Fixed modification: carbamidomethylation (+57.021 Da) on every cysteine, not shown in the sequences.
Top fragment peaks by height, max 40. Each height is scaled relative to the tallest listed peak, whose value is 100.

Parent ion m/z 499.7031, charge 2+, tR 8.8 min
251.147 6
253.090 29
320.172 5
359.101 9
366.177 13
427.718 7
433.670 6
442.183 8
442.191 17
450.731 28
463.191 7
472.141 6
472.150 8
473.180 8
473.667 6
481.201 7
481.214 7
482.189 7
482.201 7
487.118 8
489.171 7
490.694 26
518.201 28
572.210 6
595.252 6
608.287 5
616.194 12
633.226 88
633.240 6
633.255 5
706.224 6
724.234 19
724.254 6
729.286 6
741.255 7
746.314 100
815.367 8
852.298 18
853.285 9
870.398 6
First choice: DHIDY(ph)QK, probability 99%
Bonds covered: 6 of 6; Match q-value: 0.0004; Species: Homo sapiens; Neutral mass: 997.392 Da
Annotated peaks:
253.09 b2
366.18 b3
433.67 y6-NH3 2+
442.19 y6 2+
463.19 b4-H2O
472.15 int. IDY(ph)
481.20 b4
490.69 p-H2O 2+
518.20 y3
616.19 y4-NH3
633.23 y4
706.22 b5-H2O
724.23 b5
729.29 y5-NH3
746.31 y5
852.30 b6

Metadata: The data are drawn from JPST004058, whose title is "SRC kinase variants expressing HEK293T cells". Organism(s): Homo sapiens. Experimental condition: strain: HEK293T; material: cell lysate; extract: TiO2 phosphopeptide enrichment. The digesting enzyme was trypsin.